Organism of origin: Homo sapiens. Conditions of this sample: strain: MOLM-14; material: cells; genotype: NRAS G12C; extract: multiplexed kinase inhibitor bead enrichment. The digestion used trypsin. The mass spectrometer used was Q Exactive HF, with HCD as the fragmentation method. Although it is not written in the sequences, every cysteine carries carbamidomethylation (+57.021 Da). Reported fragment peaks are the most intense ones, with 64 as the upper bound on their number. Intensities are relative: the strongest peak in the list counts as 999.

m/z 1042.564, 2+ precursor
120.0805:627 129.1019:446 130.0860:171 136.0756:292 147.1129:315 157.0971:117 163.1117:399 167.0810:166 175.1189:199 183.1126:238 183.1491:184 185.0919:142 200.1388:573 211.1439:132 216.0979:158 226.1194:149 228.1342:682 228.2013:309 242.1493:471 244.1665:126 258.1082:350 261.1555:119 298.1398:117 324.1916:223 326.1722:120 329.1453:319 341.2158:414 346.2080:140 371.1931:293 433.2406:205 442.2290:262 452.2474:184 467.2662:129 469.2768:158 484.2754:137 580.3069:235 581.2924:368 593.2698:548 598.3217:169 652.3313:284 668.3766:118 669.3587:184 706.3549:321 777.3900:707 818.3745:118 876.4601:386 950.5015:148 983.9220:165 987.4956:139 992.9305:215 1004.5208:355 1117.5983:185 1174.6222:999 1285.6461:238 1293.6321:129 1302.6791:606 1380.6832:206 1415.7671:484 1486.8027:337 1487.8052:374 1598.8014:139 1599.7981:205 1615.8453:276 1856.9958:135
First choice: QVLQEALQGLQVALCSQAK (0.99)
Mods: only the fixed ones
Elemental formula: C89H154N26O29S
Cleavages seen: 16 of 18
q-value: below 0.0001
Protein: Tyrosine-protein kinase Fes/Fps (FES, P07332)
Taxon: Homo sapiens
Order not fixed by the main ion series: Q1-V2, Q17-A18
Fragment annotation: 129.10 (y1-H2O), 130.09 (y1-NH3), 147.11 (y1), 200.14 (a2), 216.10 (internal SQ), 228.13 (b2), 242.15 (internal LQ), 258.11 (internal QE), 324.19 (b3-NH3), 329.15 (internal QEA), 341.22 (b3), 346.21 (y3), 371.19 (internal LQE), 433.24 (y4), 442.23 (internal LQEA), 452.25 (b4-NH3), 469.28 (b4), 580.31 (b5-H2O), 581.29 (b5-NH3), 593.27 (y5), 598.32 (b5), 652.33 (b6-NH3), 669.36 (b6), 706.35 (y6), 777.39 (y7), 876.46 (y8), 950.50 (b9-NH3), 987.50 (y9-NH3), 1004.52 (y9), 1117.60 (y10), 1174.62 (y11), 1285.65 (y12-NH3), 1302.68 (y12), 1415.77 (y13), 1486.80 (y14), 1487.81 (y14 isotope), 1615.85 (y15), 1857.00 (y17)